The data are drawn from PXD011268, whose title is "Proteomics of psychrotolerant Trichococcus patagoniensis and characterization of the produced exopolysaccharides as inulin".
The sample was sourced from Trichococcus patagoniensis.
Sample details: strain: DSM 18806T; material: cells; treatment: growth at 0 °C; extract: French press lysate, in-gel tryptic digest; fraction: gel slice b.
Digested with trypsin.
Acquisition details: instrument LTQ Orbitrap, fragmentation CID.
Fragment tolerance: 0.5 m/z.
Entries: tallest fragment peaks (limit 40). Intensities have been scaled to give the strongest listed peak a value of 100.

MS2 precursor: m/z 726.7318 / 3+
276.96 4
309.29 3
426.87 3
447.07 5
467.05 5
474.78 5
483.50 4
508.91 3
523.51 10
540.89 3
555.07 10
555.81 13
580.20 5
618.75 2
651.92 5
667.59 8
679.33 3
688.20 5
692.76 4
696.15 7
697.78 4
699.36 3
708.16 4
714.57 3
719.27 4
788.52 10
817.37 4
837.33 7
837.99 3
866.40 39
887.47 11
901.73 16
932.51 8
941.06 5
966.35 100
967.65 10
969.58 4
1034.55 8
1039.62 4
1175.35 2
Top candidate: VFEAGVTVEEVAKSISNSLAK
Certainty: good
Theoretical neutral mass: 2177.1580 Da | Mass error: +7.2 ppm | Intensity explained: 52% | From protein: Threonine--tRNA ligase (thrS, A0A2T5IQX5) | Taxon: Trichococcus patagoniensis | Neutral mass: 2177.174 Da | Stretches of unproven order: V1-F2, T7-E9, E10-K21
Ions assigned: b4 at 447.07; y13-H2O++ at 679.33; y15++ at 788.52; y16++ at 837.99; y17++ at 866.40; y18++ at 901.73; b9 at 932.51; y19++ at 966.35